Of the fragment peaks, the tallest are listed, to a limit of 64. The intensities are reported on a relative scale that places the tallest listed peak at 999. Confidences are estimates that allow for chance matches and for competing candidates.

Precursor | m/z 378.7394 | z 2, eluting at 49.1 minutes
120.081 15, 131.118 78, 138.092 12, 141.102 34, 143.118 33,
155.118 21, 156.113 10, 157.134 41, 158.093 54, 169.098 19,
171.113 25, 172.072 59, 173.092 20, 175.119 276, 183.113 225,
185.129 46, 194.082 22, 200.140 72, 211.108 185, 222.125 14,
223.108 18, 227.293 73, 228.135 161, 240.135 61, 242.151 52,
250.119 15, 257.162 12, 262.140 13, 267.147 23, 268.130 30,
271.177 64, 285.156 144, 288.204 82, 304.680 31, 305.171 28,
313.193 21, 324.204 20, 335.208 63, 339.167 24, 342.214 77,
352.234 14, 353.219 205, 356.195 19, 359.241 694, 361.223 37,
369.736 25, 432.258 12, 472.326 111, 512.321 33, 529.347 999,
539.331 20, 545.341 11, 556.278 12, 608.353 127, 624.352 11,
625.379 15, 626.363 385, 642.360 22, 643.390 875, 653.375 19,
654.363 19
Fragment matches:
y1 +R 175.119
y2 +L 288.204
y3 +A 359.241
y4 +I 472.326
y5 +G 529.347
y6 +N 643.390
b2 +LN 228.135
b3 +G 285.156
y1-NH3 158.093
y2-NH3 271.177
y3-NH3 342.214
y5-NH3 512.321
y6-NH3 626.363
b2-NH3 211.108
b3-H2O 267.147
b3-NH3 268.130
a2 200.140
a3 257.162
p-H2O++ 369.736
int(GI-CO) 143.118
int(IA-CO) 157.134
int(GI) 171.113
int(NG) 172.072
int(IA) 185.129
int(GIA) 242.151
int(NGIA) 356.195
Peptide call: LNGIALR - 99%
Intensity explained: 77%
Cleavages seen: 6 of 6
Stretches of unproven order: none

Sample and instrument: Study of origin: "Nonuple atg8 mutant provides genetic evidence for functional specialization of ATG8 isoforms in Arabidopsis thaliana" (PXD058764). Sample species: Arabidopsis thaliana. Sample details: strain: Col-0; material: seedlings, 7-day-old; extract: streptavidin pull-down of biotinylated proteins, on-bead trypsin digest. enzyme=trypsin. Run on Orbitrap Exploris 480, fragmented with HCD.